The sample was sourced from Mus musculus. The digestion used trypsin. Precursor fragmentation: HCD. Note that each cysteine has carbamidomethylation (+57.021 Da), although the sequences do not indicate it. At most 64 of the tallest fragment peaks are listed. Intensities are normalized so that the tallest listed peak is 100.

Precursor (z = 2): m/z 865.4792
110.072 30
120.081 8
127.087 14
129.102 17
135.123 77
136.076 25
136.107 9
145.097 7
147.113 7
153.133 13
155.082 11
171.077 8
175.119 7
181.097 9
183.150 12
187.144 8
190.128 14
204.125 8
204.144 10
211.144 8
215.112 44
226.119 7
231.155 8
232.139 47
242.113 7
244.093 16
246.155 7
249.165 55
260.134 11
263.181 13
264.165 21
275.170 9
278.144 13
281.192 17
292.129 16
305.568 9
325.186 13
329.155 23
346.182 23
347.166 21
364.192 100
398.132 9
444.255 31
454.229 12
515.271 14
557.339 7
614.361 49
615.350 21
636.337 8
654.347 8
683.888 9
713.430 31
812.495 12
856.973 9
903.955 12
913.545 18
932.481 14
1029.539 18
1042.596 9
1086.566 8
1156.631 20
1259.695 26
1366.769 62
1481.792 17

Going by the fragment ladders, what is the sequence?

The precursor is at m/z 865.4792, its charge is 2+, and its neutral mass is 1728.944 Da.

Start at 19.018 (water plus a proton) and follow the y series from the C-terminus:
y1 153.133: +134.115 = K(+6.02)
y2 281.192: +128.059 = Q
y3 444.255: +163.063 = Y
y4 557.339: +113.084 = L/I
y5 614.361: +57.022 = G
y6 713.430: +99.069 = V
y7 812.495: +99.065 = V
y8 913.545: +101.050 = T
y9 1042.596: +129.051 = E
y10 1156.631: +114.035 = N
y12 1366.769: +210.138 = maybe L/I + P; order not shown
y13 1481.792: +115.023 = D
Final y -> MH+: 248.16 = a gap of unknown composition

For the b series, read from the N-terminus and start from a proton (1.007):
b(n) 249.165: +248.158 = a gap of unknown composition
b(n) 364.192: +115.027 = D

That gives [248.158 Da]D[210.138 Da]NETVVGLYQK(+6.02); these steps do not settle the rest. L = Leu or Ile.

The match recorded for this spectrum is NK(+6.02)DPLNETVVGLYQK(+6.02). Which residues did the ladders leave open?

248.158 = NK(+6.02) (calculated 248.158)
210.138 = PL (calculated 210.137)
Whole peptide: calculated 1728.945 Da, measured 1728.944.

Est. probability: 0.99
Matched peaks:
y1+	153.133
y2+	281.192
y3+	444.255
y4+	557.339
y5+	614.361
y6+	713.430
y7+	812.495
y8+	913.545
y9+	1042.596
y10+	1156.631
y12+	1366.769
y12++	683.888
y13+	1481.792
b2+	249.165
b3+	364.192
y1-H2O+	135.123
y1-NH3+	136.107
y2-H2O+	263.181
y2-NH3+	264.165
b2-H2O+	231.155
b2-NH3+	232.139
b3-H2O+	346.182
b3-NH3+	347.166
precursor-NH3++	856.973
internal PL-CO	183.150
internal PL	211.144
internal NE	244.093
internal YQ	292.129
internal PLN	325.186
internal PLNE	454.229
internal PLNETV	654.347
Y immonium	136.076